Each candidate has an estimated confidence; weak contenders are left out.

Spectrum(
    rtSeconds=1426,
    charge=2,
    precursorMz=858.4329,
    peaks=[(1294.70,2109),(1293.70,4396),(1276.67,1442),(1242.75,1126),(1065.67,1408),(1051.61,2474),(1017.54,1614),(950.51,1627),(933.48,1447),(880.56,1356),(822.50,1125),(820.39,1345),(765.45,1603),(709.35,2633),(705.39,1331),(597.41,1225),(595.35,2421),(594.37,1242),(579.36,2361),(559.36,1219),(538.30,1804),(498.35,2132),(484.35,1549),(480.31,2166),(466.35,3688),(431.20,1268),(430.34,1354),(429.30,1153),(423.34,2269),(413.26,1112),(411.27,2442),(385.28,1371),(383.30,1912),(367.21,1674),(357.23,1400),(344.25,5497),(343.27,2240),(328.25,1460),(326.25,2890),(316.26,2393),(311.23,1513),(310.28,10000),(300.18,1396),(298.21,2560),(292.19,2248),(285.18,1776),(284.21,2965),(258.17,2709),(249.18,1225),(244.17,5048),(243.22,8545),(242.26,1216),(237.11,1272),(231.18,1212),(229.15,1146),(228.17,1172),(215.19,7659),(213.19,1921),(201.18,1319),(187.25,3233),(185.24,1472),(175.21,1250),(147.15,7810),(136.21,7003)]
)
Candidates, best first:
#1 IETLQNHDNIDIYK, 0.99
Modified residues: none
Chemical formula: C75H118N20O26
Calculated mass: 1714.8526 Da
Precursor mass error: -0.8 ppm
Matched intensity: 48%
Protein: Importin subunit alpha (412511, A0A7M7LQY8)
Organism: Apis mellifera
Neutral mass: 1714.851 Da
Order not shown by the fragments: I1-E2, L4-N6
Fragment ions:
imm. Y: 136.21
y1: 147.15
a2: 215.19
b2: 243.22
y2-H2O: 292.19
y2: 310.28
a3: 316.26
b3-H2O: 326.25
b3: 344.25
y3: 423.34
a4: 429.30
y4: 538.30
y6: 765.45
y7: 880.56
b8-H2O: 933.48
y8: 1017.54
b9: 1065.67
b11-NH3: 1276.67
b11: 1293.70
b11 iso1: 1294.70

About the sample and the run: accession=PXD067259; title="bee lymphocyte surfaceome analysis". Sampled organism(s): Apis mellifera. The sample was digested using trypsin. Mass spectrometer Orbitrap Exploris 240, fragmentation HCD. Fragment tolerance: 0.5 m/z.